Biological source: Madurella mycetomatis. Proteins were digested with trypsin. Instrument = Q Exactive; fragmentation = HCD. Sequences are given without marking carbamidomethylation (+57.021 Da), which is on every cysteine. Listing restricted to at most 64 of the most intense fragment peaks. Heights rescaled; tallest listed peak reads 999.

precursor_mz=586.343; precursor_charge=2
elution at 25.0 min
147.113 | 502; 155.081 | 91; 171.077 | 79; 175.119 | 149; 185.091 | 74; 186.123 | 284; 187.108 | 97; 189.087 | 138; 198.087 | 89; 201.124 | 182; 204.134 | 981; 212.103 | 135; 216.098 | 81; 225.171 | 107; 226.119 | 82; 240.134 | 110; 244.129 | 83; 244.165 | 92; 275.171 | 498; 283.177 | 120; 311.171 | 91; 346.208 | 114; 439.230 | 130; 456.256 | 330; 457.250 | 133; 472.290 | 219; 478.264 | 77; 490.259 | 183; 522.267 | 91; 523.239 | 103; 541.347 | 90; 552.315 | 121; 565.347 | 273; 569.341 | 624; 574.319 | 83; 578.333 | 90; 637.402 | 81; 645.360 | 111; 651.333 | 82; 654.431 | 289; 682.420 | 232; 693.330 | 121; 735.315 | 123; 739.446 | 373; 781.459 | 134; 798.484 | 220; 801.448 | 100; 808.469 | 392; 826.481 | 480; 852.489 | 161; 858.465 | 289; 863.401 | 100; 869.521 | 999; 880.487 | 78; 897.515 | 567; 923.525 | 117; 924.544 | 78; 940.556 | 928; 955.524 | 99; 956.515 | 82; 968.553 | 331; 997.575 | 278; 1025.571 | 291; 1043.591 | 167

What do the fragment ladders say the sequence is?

The precursor, m/z 586.343 with charge state 2+, has neutral mass 1170.671 Da.

y ions in order from the C-terminus, measured from water plus a proton (19.018):
y1 147.113: +128.095 = K
y2 204.134: +57.021 = G
y3 275.171: +71.037 = A
y4 346.208: +71.037 = A
y6 490.259: +144.051 = a gap that may be G + S (this step gives no order)
MH+ minus the last y ion: 681.42 = a gap, not read here

b ladder, read from the N-terminal end, beginning with a proton (1.007):
b 456.256: +455.249 = a gap, not read here
b 569.341: +113.085 = L/I
b 682.420: +113.079 = L/I
b 739.446: +57.026 = G
b 826.481: +87.035 = S
b 897.515: +71.034 = A
b 968.553: +71.038 = A
b 1025.571: +57.018 = G
From the last b ion to the whole peptide (MH+, less water): 128.10 = K

From these steps alone: <455.249>LLGSAAGK. L is written for L/I.

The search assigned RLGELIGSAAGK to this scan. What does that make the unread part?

RLGE weighs 455.249, for the gap of 455.249.
Total: 1170.672 Da calculated, 1170.671 Da from the precursor.

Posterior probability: 0.99
Matched peaks:
  147.113 y1
  186.123 y2-H2O
  187.108 y2-NH3
  198.087 GSA-H2O internal
  204.134 y2
  216.098 GSA internal
  275.171 y3
  346.208 y4
  439.230 b4-NH3
  456.256 b4
  490.259 y6
  541.347 a5
  552.315 b5-NH3
  569.341 b5
  654.431 a6
  682.420 b6
  739.446 b7
  798.484 a8
  808.469 b8-H2O
  826.481 b8
  869.521 a9
  880.487 b9-NH3
  897.515 b9
  940.556 a10
  968.553 b10
  997.575 y11-H2O
  1025.571 b11